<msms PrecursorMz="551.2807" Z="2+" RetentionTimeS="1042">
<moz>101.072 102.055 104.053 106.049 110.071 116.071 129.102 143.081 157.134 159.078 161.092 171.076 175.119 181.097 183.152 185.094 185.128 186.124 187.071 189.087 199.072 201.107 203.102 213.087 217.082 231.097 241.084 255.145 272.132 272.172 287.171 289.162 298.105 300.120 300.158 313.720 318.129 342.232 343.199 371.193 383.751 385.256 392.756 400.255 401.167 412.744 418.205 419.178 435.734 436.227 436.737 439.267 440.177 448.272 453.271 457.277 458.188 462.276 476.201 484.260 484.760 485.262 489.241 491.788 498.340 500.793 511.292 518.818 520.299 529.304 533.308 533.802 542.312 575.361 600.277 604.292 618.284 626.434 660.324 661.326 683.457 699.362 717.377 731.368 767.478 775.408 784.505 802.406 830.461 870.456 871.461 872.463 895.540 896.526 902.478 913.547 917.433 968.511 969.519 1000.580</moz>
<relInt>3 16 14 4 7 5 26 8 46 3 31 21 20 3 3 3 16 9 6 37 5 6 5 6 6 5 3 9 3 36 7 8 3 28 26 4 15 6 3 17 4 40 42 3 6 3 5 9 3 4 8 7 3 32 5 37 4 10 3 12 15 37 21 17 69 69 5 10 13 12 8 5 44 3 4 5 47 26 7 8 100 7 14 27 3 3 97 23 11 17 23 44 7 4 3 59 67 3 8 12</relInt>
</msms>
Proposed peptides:
  AIDAIEAEGGR, 0.99
Modifications: none; Calculated monoisotopic mass: 1100.5462 Da; Precursor error: +0.6 ppm; Share of listed intensity explained: 21%; Organism: Akkermansia muciniphila; Neutral mass: 1100.547 Da; Stretches of unproven order: A1-I2
Interpreted peaks: 102.055: Imm-E; 157.134: a2; 175.119: y1; 185.128: b2; 289.162: y3; 300.158: b3; 343.199: a4; 371.193: b4; 418.205: y4; 489.241: y5; 600.277: y6-H2O; 618.284: y6; 731.368: y7; 802.406: y8; 917.433: y9

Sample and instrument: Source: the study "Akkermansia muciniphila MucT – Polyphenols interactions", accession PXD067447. Taxonomy: Akkermansia muciniphila ATCC BAA-835. Experimental condition: strain: MucT (ATCC BAA-835); material: cells; medium: basal medium; treatment: vehicle control; time: 21 h. The proteins underwent trypsin digestion. Spectra were recorded on Orbitrap Exploris 480 using HCD fragmentation.